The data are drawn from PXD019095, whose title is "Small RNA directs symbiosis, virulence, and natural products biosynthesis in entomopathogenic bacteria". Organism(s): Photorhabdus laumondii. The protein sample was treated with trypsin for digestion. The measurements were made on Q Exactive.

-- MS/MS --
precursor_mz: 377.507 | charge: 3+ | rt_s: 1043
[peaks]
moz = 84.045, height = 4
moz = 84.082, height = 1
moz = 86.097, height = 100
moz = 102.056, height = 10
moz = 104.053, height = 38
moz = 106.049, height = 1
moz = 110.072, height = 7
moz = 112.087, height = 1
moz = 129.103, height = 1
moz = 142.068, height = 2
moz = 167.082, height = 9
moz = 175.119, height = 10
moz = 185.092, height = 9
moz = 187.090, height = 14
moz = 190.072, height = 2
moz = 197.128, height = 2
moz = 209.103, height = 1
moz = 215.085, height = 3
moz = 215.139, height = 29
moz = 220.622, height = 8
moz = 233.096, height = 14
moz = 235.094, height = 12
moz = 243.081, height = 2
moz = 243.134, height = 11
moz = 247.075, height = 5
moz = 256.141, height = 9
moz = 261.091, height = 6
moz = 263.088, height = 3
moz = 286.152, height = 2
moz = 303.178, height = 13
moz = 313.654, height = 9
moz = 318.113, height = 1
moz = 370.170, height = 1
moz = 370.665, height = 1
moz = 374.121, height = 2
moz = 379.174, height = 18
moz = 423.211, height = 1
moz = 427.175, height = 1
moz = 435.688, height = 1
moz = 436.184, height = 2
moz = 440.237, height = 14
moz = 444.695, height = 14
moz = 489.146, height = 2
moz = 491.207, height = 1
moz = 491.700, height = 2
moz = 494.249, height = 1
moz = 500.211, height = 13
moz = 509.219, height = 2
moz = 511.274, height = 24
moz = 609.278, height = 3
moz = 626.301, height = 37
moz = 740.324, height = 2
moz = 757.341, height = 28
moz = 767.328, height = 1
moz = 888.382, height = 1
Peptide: LEMMDAHQR - 99%
Modified residues: none; Molecular formula: C45H75N15O15S2; Calculated monoisotopic mass: 1129.5008 Da; Matched intensity: 89%; Bond coverage: 8 of 8; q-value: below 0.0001; Protein: Phosphoadenosine 5'-phosphosulfate reductase (cysH, Q7MB85); Position in protein: 28-36; Measured neutral mass: 1129.499 Da; Order taken from the database: none
Explained peaks:
86.10  immonium L/I
104.05  immonium M
626.30  y5
215.14  a2
757.34  y6
511.27  y4
379.17  y6^2
233.10  int(EM-28)
444.70  y7^2
440.24  y3
500.21  y8-18^2
303.18  y2
235.09  int(MM-28)
243.13  b2
102.06  immonium E
175.12  y1
256.14  y4^2
313.65  y5^2
220.62  y3^2
110.07  immonium H
261.09  int(EM)
247.08  int(MD)
84.05  immonium E-18
263.09  int(MM)
609.28  y5-17
509.22  y8^2
243.08  int(EM-18)
286.15  y2-17
436.18  y7-17^2
209.10  int(AH)
318.11  int(MDA)
888.38  y7
494.25  y4-17
370.17  y6-18^2
112.09  immonium R-17
423.21  y3-17
370.67  y6-17^2
435.69  y7-18^2